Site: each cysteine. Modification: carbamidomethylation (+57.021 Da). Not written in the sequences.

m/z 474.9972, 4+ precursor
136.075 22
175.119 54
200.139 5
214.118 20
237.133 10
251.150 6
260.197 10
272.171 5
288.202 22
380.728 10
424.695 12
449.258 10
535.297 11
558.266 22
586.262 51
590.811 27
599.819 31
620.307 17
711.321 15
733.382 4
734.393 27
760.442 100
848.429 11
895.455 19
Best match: LHDGYIEATHPNVFKR
Confidence: 90%
Modified residues: none
Matched intensity: 70%
Bonds covered: 7 of 15
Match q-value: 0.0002
Source protein: Bifunctional uridylyltransferase/uridylyl-removing enzyme (glnD, Q88MI2)
Location: 349-364
Stretches of unproven order: L1-H2, D3-Y5, A8-T9, P11-K15
Labelled peaks:
136.075 22 imm Y
175.119 54 y1
200.139 5 none
214.118 20 int(NV)
237.133 10 none
251.150 6 b2
260.197 10 none
272.171 5 none
288.202 22 none
380.728 10 y6(2+)
424.695 12 none
449.258 10 y7(2+)
535.297 11 y9(2+)
558.266 22 a5
586.262 51 b5
590.811 27 y10-H2O(2+)
599.819 31 y10(2+)
620.307 17 none
711.321 15 none
733.382 4 none
734.393 27 none
760.442 100 y6
848.429 11 none
895.455 19 none

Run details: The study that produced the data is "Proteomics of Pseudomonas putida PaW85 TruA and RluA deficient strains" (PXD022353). The sample was sourced from Pseudomonas putida KT2440. The sample: strain: PaW85 (KT2440 isogenic); material: whole cells; genotype: rluA deletion; medium: M9 glucose + casamino acids; time: mid-log phase. Protein cleavage by trypsin. Spectra were acquired on LTQ Orbitrap XL.